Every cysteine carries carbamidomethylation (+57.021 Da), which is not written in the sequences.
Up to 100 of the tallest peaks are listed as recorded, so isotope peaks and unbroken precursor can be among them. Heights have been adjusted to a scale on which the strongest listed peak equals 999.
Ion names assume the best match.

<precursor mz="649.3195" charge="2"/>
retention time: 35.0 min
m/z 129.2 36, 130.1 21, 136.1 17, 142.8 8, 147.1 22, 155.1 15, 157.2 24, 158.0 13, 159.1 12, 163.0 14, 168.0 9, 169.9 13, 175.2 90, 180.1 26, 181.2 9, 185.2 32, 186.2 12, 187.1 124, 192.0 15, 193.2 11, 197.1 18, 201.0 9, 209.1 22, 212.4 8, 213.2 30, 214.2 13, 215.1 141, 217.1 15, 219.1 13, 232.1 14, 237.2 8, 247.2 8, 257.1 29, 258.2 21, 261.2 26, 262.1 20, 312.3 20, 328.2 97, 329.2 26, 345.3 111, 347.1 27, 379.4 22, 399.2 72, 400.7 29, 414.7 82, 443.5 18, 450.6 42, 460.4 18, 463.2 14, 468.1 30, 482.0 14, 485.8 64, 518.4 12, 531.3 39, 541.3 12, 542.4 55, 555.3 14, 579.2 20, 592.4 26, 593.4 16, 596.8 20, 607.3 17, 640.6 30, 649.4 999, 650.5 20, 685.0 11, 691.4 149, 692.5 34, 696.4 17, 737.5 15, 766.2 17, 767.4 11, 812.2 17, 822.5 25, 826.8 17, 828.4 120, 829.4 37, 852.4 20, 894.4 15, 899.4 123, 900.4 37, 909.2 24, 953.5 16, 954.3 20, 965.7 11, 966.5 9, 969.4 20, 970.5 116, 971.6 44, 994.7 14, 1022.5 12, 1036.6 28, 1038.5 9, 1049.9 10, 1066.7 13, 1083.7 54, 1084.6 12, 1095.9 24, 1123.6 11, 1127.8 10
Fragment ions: 175.2 (y1 +R), 232.1 (y2 +G), 345.3 (y3 +L), 460.4 (y4 +D), 531.3 (y5 +A), 691.4 (y6 +C), 828.4 (y7 +H), 414.7 (y7++), 899.4 (y8 +A), 970.5 (y9 +A), 485.8 (y9++), 1083.7 (y10 +L), 542.4 (y10++), 215.1 (b2 +DV), 328.2 (b3 +L), 399.2 (b4 +A), 607.3 (b6 +AH), 767.4 (b7 +C), 1123.6 (b11), 197.1 (b2-H2O), 187.1 (a2), 1038.5 (a10), 640.6 (parent-H2O++), 692.5 (y6 isotope), 829.4 (y7 isotope), 900.4 (y8 isotope), 971.6 (y9 isotope), 1084.6 (y10 isotope)
First choice: DVLAAHCADLGR (confidence 0.99)
PTMs: only the fixed ones
Monoisotopic mass: 1296.6245 Da
Precursor error: -0.0 ppm
Intensity explained: 43%
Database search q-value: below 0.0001

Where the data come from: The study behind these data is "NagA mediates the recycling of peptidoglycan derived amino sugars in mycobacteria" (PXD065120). The sample is from Mycolicibacterium smegmatis. Conditions of this sample: material: whole cells; medium: Middlebrook 7H9; time: mid-exponential phase (OD600 0.8); genotype: wild type. Enzyme: trypsin. Data acquired on Orbitrap Fusion. Low-resolution MS/MS; allow 0.5 m/z on fragment masses.